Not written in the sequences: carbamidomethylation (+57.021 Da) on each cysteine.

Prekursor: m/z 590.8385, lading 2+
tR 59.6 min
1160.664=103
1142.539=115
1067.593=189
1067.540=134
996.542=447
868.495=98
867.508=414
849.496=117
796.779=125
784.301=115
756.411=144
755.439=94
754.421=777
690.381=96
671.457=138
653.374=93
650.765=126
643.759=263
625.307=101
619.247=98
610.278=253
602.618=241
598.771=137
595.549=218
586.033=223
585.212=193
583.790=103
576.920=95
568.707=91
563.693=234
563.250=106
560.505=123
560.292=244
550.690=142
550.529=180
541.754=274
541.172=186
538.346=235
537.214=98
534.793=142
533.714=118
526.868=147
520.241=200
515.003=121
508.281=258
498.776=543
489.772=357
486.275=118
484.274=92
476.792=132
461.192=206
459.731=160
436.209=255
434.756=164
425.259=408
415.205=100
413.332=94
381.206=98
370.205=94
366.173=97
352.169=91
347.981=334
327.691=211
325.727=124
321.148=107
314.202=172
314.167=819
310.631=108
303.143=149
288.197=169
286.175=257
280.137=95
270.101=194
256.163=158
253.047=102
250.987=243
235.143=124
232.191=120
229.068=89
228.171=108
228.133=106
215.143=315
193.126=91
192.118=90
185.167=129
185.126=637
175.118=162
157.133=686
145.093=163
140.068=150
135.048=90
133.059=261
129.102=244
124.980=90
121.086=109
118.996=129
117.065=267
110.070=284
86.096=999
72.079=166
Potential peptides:
1. LAELTDLHIR, probability 99%
Modified residues: none; Elemental formula: C52H89N15O16; Monoisotopic mass: 1179.6612 Da; Share of listed intensity explained: 38%; Backbone bonds with an ion: 8 of 9; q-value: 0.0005; Measured neutral mass: 1179.662 Da
Peak annotations: 175.118 [y1] | 425.259 [y3] | 538.346 [y4] | 653.374 [y5] | 754.421 [y6] | 867.508 [y7] | 996.542 [y8] | 498.776 [y8++] | 1067.593 [y9] | 185.126 [b2] | 314.167 [b3] | 756.411 [b7] | 849.496 [y7-H2O] | 489.772 [y8-H2O++] | 625.307 [b6-H2O] | 157.133 [a2] | 286.175 [a3] | 86.096 [immonium L/I] | 110.070 [immonium H]

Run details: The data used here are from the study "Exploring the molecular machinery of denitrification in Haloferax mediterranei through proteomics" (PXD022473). organism=Haloferax mediterranei ATCC 33500. Membrane pellet solubilised with Triton X-100, enriched by DEAE-Sepharose then Q-Sepharose; TCA precipitation, reduction, alkylation, trypsin in-solution digestion, C18 desalting; Agilent 1290 LC with AdvanceBio peptide mapping column, 6550 QTOF, positive ESI, Auto MS/MS top 20. Sample conditions: strain: R-4 (ATCC 33500); material: membrane fraction (detergent micelles); genotype: wild type; treatment: anaerobic with 50 mM nitrate (denitrifying); time: 6 days anaerobic incubation; medium: 20% salt water with 0.5% yeast extract; extract: Triton X-100 solubilised membrane proteins; method: reversed-phase peptide LC, positive ESI QTOF, Auto MS/MS. The digest was prepared with trypsin. The fragments were produced by CID.